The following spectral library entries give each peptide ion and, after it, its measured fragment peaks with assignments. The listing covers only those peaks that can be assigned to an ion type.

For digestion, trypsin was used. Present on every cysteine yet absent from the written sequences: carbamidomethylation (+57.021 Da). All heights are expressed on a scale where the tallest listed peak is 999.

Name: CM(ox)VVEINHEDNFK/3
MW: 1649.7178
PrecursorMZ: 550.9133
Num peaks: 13
110.072 352 H immonium
120.081 911 F immonium
129.102 999 y1-H2O+
130.086 379 y1-NH3+
133.043 267 a1+
147.113 558 y1+
244.075 158 b2-CH4SO+
308.073 292 b2+
573.262 187 y9++
622.798 236 y10++
652.292 216 y5+
672.333 165 y11++
789.350 164 y6+
Confidence in the match: confident, 99%